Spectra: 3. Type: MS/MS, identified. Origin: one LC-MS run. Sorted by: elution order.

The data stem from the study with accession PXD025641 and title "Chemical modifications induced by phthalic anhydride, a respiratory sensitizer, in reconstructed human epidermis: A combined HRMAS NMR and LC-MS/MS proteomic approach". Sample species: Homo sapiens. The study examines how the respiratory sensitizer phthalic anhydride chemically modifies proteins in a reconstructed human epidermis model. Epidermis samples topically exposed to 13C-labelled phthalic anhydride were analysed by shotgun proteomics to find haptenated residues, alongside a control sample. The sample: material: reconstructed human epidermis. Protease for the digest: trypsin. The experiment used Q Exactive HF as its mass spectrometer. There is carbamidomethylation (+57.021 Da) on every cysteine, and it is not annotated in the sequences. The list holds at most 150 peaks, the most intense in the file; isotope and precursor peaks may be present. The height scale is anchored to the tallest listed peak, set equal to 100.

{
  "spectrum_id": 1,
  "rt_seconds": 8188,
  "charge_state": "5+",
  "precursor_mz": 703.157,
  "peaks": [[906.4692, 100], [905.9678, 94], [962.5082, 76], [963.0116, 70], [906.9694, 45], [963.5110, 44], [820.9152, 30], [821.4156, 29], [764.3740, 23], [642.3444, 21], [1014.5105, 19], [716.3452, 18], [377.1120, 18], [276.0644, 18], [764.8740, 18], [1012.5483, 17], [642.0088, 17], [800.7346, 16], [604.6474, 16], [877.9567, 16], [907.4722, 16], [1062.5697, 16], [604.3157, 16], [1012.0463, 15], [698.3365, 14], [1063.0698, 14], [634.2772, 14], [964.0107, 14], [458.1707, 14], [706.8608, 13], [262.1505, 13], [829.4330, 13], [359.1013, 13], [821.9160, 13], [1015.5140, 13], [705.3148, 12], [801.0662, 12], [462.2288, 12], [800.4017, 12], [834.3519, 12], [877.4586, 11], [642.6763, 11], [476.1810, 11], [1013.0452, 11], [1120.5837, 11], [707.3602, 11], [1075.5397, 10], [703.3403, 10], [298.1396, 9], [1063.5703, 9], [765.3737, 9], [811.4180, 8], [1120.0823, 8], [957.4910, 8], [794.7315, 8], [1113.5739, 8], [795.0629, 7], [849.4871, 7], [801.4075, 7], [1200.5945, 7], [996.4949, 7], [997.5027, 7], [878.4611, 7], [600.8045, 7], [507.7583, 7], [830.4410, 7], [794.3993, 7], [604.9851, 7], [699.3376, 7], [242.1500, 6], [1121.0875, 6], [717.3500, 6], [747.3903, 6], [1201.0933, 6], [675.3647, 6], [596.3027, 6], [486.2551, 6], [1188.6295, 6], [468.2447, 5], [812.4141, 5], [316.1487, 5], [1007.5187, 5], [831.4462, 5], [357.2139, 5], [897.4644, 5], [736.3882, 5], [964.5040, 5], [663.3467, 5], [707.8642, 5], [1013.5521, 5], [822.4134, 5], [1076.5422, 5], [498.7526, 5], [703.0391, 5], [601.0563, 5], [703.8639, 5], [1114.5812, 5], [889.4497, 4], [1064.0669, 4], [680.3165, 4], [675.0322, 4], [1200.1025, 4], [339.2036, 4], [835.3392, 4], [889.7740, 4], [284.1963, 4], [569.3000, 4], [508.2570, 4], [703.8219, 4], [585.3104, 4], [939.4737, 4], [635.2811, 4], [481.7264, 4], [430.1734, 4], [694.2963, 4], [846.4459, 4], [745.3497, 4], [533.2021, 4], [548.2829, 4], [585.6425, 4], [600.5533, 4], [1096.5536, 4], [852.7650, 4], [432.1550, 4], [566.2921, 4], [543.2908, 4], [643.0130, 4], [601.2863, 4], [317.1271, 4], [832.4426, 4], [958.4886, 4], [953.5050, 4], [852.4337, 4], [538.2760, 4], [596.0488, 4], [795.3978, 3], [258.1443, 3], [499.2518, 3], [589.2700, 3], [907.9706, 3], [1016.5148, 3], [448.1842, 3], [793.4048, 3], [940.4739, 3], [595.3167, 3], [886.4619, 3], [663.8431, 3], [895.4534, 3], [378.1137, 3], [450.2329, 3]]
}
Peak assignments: y17(2+)+i at 906.47, y17(2+) at 905.97, y18(2+) at 962.51, y18(2+)+i at 963.01, y17(2+)+2i at 906.97, y18(2+)+2i at 963.51, y15(2+) at 820.92, y15(2+)+i at 821.42, y14(2+) at 764.37, y18(3+)+i at 642.34, b9 at 1014.51, b6 at 716.35, CDT internal at 377.11, CD internal at 276.06, y14(2+)+i at 764.87, y19(2+)+i at 1012.55, y18(3+) at 642.01, y22(3+)+i at 800.73, y17(3+)+i at 604.65, y16(2+)+i at 877.96, y17(2+)+3i at 907.47, y20(2+) at 1062.57, y17(3+) at 604.32, y19(2+) at 1012.05, b6-18 at 698.34, y20(2+)+i at 1063.07, y6 at 634.28, y18(2+)+3i at 964.01, y13(2+) at 706.86, y2 at 262.15, b7 at 829.43, CDT-18 internal at 359.10, y15(2+)+2i at 821.92, b9+i at 1015.51, y7 at 705.31, y22(3+)+2i at 801.07, y4 at 462.23, y22(3+) at 800.40, y8 at 834.35, y16(2+) at 877.46, y18(3+)+2i at 642.68, VCDT internal at 476.18, y19(2+)+2i at 1013.05, y21(2+)+i at 1120.58, y13(2+)+i at 707.36, y10 at 1075.54, DTV-18 internal at 298.14, y20(2+)+2i at 1063.57, y14(2+)+2i at 765.37, b7-18 at 811.42, y21(2+) at 1120.08, b8 at 957.49, b10 at 1113.57, y22(3+)+3i at 801.41, y22(2+)+i at 1200.59, b9-18 at 996.49, b9-18+i at 997.50, y16(2+)+2i at 878.46, b9(2+) at 507.76, b7+i at 830.44, y17(3+)+2i at 604.99, b6-18+i at 699.34, LQ internal at 242.15, y21(2+)+2i at 1121.09, b6+i at 717.35, y22(2+)+2i at 1201.09, y19(3+)+i at 675.36, b4 at 486.26, y11 at 1188.63, b4-18 at 468.24, b7-18+i at 812.41, DTV internal at 316.15, b7+2i at 831.45, b3 at 357.21, y17-17(2+) at 897.46, y12(2+) at 663.35, y13(2+)+2i at 707.86, y19(2+)+3i at 1013.55, y15(2+)+3i at 822.41, y10+i at 1076.54, b9-18(2+) at 498.75, b10+i at 1114.58, y20(2+)+3i at 1064.07, y19(3+) at 675.03, y22(2+) at 1200.10, b3-18 at 339.20, LGL internal at 284.20, b5-18 at 569.30, b9(2+)+i at 508.26, y16(3+) at 585.31, b8-18 at 939.47, y6+i at 635.28, y9(2+) at 481.73, b13(2+) at 745.35, b10-18(2+) at 548.28, y16(3+)+i at 585.64, b10-17 at 1096.55, y24(3+)+i at 852.77, GVCD internal at 432.16, y18(3+)+3i at 643.01, GVC internal at 317.13, b7+3i at 832.44, b8+i at 958.49, y18-18(2+) at 953.51, y24(3+) at 852.43, y10(2+) at 538.28, b2 at 258.14, b9-18(2+)+i at 499.25, b9+2i at 1016.51, b8-18+i at 940.47, y12(2+)+i at 663.84, CDT internal+i at 378.11
Match: EKVETELQGVCDTVLGLLDSHLIKEAGDAESR (high)

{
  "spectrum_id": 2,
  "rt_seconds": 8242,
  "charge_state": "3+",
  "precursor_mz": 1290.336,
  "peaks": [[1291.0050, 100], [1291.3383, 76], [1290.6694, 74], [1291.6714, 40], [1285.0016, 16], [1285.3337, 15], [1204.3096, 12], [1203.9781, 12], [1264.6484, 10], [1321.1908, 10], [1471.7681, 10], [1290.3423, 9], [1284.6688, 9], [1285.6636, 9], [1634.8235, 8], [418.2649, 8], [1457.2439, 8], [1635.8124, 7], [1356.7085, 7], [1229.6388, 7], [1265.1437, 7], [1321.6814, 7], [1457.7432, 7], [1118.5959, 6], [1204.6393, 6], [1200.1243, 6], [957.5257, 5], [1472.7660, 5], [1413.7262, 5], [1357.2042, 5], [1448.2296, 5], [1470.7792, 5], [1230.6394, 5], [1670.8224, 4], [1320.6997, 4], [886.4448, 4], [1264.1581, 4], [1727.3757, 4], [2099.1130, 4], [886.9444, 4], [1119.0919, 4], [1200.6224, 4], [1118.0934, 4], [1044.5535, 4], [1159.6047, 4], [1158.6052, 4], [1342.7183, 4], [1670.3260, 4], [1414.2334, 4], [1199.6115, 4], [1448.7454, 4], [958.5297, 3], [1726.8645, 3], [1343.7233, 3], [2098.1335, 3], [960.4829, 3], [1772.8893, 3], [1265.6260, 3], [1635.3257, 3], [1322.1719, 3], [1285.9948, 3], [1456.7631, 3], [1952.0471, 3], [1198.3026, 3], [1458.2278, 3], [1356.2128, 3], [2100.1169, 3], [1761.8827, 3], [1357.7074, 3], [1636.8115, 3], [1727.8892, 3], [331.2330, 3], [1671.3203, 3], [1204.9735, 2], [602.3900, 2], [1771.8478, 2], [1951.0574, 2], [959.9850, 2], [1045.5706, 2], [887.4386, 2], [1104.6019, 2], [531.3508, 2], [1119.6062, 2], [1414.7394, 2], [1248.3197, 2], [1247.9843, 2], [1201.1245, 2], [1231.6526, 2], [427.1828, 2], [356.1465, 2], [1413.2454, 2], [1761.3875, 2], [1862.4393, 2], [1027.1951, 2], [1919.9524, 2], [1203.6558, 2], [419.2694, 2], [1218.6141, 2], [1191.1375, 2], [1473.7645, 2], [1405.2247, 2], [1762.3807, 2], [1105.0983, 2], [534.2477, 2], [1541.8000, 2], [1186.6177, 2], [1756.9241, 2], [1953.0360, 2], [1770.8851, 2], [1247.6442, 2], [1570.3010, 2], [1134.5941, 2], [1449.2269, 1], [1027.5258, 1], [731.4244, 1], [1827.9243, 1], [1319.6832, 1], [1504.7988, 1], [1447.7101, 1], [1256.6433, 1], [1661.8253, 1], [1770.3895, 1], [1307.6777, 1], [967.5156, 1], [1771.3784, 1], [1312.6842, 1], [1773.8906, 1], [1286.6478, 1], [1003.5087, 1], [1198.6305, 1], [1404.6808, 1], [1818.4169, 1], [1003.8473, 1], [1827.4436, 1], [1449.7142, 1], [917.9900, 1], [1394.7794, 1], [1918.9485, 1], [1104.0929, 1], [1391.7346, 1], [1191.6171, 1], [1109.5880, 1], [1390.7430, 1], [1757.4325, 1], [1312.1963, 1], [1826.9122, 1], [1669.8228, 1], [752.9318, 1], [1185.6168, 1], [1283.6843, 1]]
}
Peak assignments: prec-17(3+)+i at 1285.00, prec-17(3+)+2i at 1285.33, b23(2+)+i at 1321.19, y14 at 1471.77, prec(3+) at 1290.34, prec-17(3+) at 1284.67, prec-17(3+)+3i at 1285.66, y15 at 1634.82, y4 at 418.26, b24(2+)+i at 1356.71, y12 at 1229.64, b23(2+)+2i at 1321.68, b20(2+)+i at 1118.60, y9 at 957.53, y14+i at 1472.77, b24(2+)+2i at 1357.20, b26-17(2+) at 1448.23, y12+i at 1230.64, b30(2+)+2i at 1670.82, b23(2+) at 1320.70, y16(2+) at 886.44, b22(2+) at 1264.16, y16(2+)+i at 886.94, b20(2+)+2i at 1119.09, b20(2+) at 1118.09, y10 at 1044.55, y11+i at 1159.60, y11 at 1158.61, y13 at 1342.72, b30(2+)+i at 1670.33, b21(2+) at 1199.61, y9+i at 958.53, y13+i at 1343.72, b19 at 2098.13, y17(2+)+i at 960.48, b23(2+)+3i at 1322.17, b26(2+) at 1456.76, b18+i at 1952.05, b24(2+) at 1356.21, b32-17(2+)+i at 1761.88, b24(2+)+3i at 1357.71, y3 at 331.23, b30(2+)+3i at 1671.32, y6 at 602.39, b18 at 1951.06, y17(2+) at 959.99, y16(2+)+2i at 887.44, y5 at 531.35, y12+2i at 1231.65, PEEA internal at 427.18, PEE internal at 356.15, b25(2+) at 1413.25, b32-17(2+) at 1761.39, y17+i at 1919.95, y4+i at 419.27, y14+2i at 1473.76, b32-17(2+)+2i at 1762.38, b18+2i at 1953.04, y7 at 731.42, b26-18(2+) at 1447.71, b18-17(2+) at 967.52, b17-17(2+) at 917.99, y17 at 1918.95, b13+i at 1391.73, b20-17(2+) at 1109.59, b13 at 1390.74, b23-17(2+) at 1312.20, b30(2+) at 1669.82
Match: EMPPTNPIRLGLALNFSVFHYEIANSPEEAISLAK (fairly high)

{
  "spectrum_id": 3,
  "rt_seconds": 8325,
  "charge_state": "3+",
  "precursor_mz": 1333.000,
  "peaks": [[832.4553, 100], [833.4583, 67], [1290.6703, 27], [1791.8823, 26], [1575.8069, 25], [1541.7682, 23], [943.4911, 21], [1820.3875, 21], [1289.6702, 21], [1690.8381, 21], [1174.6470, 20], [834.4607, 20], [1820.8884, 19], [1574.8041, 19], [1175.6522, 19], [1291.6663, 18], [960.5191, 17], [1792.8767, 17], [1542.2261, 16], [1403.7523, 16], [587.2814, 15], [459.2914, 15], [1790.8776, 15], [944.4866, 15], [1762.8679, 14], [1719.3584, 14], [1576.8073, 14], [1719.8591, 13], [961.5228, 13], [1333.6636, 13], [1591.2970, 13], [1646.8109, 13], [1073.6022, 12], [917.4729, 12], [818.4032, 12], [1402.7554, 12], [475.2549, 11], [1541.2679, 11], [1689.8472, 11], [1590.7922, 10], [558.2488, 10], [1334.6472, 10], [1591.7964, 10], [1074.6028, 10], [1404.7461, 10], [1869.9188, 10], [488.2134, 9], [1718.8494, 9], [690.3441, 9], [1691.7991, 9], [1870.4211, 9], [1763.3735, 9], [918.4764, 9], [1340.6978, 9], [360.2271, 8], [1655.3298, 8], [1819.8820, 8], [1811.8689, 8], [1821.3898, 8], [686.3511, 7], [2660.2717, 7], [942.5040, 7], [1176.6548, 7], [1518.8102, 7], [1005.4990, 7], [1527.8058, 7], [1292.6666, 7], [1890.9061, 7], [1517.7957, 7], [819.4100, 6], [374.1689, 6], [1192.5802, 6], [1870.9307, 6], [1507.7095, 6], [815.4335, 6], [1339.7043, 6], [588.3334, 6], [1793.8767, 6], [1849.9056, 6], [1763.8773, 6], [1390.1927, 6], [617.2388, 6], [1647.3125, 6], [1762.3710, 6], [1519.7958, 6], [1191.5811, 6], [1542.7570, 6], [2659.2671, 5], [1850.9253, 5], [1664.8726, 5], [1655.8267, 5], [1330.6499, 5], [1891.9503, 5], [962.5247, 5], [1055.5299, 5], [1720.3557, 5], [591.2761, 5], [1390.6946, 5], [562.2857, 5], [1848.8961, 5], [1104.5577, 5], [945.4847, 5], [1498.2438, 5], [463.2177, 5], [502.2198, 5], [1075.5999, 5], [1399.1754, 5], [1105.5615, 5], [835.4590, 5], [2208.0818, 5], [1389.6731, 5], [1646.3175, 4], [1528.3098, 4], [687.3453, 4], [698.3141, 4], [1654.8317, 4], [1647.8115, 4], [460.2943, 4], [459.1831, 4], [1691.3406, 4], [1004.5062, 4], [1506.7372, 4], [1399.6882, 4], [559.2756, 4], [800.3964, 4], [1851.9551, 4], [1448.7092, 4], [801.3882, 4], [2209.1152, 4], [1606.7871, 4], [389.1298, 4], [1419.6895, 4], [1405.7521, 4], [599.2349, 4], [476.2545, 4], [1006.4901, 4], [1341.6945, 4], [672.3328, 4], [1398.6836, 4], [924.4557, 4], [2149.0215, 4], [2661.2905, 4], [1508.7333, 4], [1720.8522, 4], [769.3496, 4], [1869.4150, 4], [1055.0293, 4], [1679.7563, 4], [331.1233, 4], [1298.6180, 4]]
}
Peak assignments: y7 at 832.46, y7+i at 833.46, y11+i at 1290.67, y16+i at 1791.88, y14+i at 1575.81, y8-17 at 943.49, y11 at 1289.67, y10 at 1174.65, y7+2i at 834.46, y14 at 1574.80, y10+i at 1175.65, y11+2i at 1291.67, y8 at 960.52, y16+2i at 1792.88, y12+i at 1403.75, PFENV internal at 587.28, y4 at 459.29, y16 at 1790.88, y8-17+i at 944.49, y14+2i at 1576.81, y8+i at 961.52, y9 at 1073.60, b9 at 917.47, b8 at 818.40, y12 at 1402.76, b4 at 475.25, y9+i at 1074.60, y12+2i at 1404.75, PFEN internal at 488.21, b7 at 690.34, b9+i at 918.48, b13+i at 1340.70, b3 at 360.23, PFENVV internal at 686.35, y8-18 at 942.50, y10+2i at 1176.65, y13+i at 1518.81, y11+3i at 1292.67, y13 at 1517.80, b8+i at 819.41, PFE internal at 374.17, y7-17 at 815.43, b13 at 1339.70, y5 at 588.33, y16+3i at 1793.88, y8+2i at 962.52, b5 at 562.29, y8-17+2i at 945.48, y9+2i at 1075.60, y7+3i at 835.46, y24-17(2+) at 1389.67, y4+i at 460.29, b10 at 1004.51, b8-18 at 800.40, TDGD internal at 389.13, y12+3i at 1405.75, b4+i at 476.25, b13+2i at 1341.69, b7-18 at 672.33, PNLWEE internal at 769.35, DSGA internal at 331.12
Match: FLVDSGAQVSVVHPNLWEEVTDGDLDTLQPFENVVK (high)